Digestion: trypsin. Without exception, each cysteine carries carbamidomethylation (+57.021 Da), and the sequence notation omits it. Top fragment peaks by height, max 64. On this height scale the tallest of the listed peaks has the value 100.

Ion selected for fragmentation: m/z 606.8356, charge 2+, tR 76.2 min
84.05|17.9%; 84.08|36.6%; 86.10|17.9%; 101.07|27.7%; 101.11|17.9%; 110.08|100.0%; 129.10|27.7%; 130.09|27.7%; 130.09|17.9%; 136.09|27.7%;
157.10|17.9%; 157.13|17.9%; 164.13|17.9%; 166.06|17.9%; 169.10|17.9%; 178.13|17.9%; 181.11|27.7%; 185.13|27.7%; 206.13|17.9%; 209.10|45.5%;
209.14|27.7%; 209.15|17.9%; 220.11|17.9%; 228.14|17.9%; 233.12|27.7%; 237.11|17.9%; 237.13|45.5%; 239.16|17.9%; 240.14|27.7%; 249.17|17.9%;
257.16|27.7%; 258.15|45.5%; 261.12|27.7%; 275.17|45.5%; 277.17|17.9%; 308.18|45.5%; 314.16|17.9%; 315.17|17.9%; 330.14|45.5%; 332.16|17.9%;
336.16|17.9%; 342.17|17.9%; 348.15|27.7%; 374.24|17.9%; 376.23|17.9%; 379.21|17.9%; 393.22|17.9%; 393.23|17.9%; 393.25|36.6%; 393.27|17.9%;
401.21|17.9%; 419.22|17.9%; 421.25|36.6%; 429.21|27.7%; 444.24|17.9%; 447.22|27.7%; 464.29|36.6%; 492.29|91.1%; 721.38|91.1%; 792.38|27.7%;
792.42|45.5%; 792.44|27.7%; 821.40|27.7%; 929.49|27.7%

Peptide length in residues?
11 amino acid residues.

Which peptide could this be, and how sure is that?
LAVHAPYSVQK (confident)

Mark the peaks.
Q-NH3 immonium: 84.05
K immonium: 101.11
y(1)-H2O: 129.10
y(1)-NH3: 130.09
a(2): 157.13
y(2)-H2O: 257.16
y(2)-NH3: 258.15
y(2): 275.17
int. SVQ: 315.17
int. PYS-H2O: 330.14
int. APY: 332.16
int. PYS: 348.15
y(3): 374.24
int. AVHA: 379.21
a(4): 393.25
b(4): 421.25
y(4)-NH3: 444.24
int. PYSV: 447.22
a(5): 464.29
b(5): 492.29
y(6): 721.38
y(7): 792.42
y(8): 929.49

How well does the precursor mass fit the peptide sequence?
The m/z should be 606.8404 in theory, so the error is -7.9 ppm.

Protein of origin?
Adenosine deaminase (HP_0267, O25046, Helicobacter pylori), residues 177 to 187.